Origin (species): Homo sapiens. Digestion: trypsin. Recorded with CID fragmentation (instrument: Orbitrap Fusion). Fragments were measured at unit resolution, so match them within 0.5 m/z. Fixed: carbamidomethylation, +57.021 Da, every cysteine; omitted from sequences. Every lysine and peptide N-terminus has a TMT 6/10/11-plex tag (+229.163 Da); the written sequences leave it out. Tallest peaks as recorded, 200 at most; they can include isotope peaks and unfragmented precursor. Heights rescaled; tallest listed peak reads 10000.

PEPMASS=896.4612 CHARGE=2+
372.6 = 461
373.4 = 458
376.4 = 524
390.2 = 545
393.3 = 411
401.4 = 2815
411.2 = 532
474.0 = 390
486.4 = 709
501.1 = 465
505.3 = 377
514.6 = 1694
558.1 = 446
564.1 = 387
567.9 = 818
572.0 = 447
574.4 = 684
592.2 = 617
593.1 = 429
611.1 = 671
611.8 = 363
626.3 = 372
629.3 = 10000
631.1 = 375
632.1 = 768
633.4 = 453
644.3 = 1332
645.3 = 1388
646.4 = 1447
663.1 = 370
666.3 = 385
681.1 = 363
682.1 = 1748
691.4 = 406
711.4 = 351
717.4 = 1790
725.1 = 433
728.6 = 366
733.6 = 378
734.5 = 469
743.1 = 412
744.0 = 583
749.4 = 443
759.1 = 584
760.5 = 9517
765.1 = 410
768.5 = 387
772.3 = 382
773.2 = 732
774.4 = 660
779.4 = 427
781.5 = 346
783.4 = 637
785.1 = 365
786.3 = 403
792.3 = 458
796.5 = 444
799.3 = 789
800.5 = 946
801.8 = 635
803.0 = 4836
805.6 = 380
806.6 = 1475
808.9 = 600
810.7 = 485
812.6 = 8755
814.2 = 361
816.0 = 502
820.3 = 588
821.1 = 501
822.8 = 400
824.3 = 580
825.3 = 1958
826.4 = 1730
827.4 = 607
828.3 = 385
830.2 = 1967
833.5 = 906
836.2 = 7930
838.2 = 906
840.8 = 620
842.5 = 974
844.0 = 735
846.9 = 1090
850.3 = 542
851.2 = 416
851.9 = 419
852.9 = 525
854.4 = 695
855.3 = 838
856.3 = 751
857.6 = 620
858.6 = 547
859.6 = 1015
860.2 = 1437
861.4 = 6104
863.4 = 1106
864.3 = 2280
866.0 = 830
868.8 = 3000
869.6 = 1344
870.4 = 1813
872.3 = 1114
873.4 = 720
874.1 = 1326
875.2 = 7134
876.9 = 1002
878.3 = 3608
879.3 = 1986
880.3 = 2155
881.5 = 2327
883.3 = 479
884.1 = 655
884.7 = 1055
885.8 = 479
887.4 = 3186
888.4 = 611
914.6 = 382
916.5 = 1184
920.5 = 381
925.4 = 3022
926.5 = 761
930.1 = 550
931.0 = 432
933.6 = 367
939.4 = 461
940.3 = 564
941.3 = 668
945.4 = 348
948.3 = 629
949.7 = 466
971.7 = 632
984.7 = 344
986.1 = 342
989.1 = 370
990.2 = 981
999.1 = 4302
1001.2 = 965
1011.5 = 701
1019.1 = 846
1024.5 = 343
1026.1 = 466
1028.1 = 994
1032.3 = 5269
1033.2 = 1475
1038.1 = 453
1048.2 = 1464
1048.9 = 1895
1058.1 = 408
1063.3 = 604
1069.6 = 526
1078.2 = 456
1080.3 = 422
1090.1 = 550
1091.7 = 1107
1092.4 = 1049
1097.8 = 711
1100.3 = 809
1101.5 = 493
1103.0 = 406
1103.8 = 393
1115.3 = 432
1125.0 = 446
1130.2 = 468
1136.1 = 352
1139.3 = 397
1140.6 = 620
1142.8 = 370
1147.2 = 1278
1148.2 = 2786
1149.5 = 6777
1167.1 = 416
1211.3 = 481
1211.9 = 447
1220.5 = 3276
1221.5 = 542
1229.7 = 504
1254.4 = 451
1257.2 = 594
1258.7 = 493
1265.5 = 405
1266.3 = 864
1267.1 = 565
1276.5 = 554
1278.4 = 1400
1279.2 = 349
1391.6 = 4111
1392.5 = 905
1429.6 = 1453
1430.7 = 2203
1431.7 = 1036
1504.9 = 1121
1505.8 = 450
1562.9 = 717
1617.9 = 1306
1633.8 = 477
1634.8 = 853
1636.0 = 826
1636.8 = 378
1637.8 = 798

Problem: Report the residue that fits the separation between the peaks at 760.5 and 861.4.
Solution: Observed difference: 100.9. Matching residue: threonine (T). Residue mass: 101.0.

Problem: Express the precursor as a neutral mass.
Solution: 1790.908 Da, which is the difference m/z − 1.00728 multiplied by 2.

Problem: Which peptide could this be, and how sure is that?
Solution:
#1 GNLMDTSAEQDLIR (confidence 99%)

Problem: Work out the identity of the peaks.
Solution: 401.4 = y(3) or b(2); 486.4 = a(3); 644.3 = y(5); 645.3 = b(4); 760.5 = b(5); 833.5 = a(6); 861.4 = b(6); 887.4 = prec-H2O^2+; 1032.3 = y(9); 1033.2 = y(9) M+1; 1276.5 = b(10); 1278.4 = y(11); 1279.2 = y(11) M+1; 1391.6 = y(12) or b(11); 1617.9 = b(13)

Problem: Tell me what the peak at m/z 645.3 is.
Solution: m/z 645.3 represents b(4), namely the first 4 residues (GNLM), charge 1+.

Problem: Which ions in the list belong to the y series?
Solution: y5, y9 and y11.